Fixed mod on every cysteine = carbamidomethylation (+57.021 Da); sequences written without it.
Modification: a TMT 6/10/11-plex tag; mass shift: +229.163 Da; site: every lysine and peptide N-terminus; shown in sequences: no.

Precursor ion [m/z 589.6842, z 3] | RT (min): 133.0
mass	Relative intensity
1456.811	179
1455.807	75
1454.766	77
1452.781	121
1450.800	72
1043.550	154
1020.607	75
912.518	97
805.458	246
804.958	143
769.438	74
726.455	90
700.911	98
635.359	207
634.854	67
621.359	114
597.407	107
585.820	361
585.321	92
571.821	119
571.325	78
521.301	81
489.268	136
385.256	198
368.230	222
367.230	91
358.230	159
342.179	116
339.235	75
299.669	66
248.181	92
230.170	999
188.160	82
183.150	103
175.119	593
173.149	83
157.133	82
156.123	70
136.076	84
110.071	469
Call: HKMGEEVIPLR [99%]
Modifications: only the fixed ones | Calculated monoisotopic mass: 1766.0279 Da | Share of listed intensity explained: 60% | Observed mass: 1766.031 Da
Ion assignments: y1+ at 175.119, y3+ at 385.256, y5+ at 597.407, y6+ at 726.455, y8+ at 912.518, y9+ at 1043.550, y10++ at 700.911, b1+ at 367.230, b5++ at 521.301, b6++ at 585.820, b7++ at 635.359, y3-NH3+ at 368.230, a1+ at 339.235, Imm-H at 110.071, cleaved tag at 230.170

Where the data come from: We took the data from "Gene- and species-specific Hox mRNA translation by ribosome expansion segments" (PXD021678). The sample was sourced from Mus musculus. Sample details: strain: C3H/10T1/2; material: cell lysate; extract: 4xS1m aptamer RNA pulldown, RNase A eluate. enzyme=trypsin. Instrument: LTQ Orbitrap Elite; fragmentation: HCD.